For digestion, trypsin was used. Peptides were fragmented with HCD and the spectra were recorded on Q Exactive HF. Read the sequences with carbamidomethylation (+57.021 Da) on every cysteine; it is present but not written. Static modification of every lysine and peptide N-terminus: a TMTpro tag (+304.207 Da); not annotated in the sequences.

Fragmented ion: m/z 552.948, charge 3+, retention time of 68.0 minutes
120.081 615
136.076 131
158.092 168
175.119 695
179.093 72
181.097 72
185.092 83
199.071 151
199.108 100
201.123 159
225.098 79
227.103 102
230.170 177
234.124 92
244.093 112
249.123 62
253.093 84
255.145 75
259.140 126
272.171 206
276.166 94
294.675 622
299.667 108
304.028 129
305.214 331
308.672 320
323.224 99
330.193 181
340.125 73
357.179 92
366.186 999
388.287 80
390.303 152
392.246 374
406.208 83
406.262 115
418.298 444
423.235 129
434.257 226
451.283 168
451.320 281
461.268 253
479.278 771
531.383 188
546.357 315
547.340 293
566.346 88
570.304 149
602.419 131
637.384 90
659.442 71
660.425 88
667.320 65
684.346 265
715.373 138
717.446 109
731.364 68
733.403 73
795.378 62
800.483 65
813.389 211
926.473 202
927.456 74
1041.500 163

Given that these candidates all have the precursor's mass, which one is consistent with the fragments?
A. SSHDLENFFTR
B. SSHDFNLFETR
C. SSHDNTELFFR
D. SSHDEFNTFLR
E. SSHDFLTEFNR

A. Matched b and y ions: 13 for A, 9 for B, 8 for C, 8 for D and 8 for E.

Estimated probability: 99%
Peak identities: 366.186 [b4 2+]; 479.278 [b2]; 175.119 [y1]; 120.081 [Imm-F]; 392.246 [b1]; 305.214 [tag ion]; 308.672 [b3 2+]; 684.346 [y5]; 461.268 [b2-H2O]; 813.389 [y6]; 926.473 [y7]; 158.092 [y1-NH3]; 451.283 [a2]; 1041.500 [y8]; 570.304 [y4]; 423.235 [y3]; 259.140 [y2-NH3]; 244.093 [internal-EN]; 299.667 [b3-H2O 2+]; 276.166 [y2]; 357.179 [b4-H2O 2+]; 253.093 [internal-HD]; 406.208 [y3-NH3]; 225.098 [internal-SH]; 340.125 [internal-SHD]; 731.364 [b4]; 667.320 [y5-NH3]; 795.378 [y6-H2O]; 249.123 [internal-FT]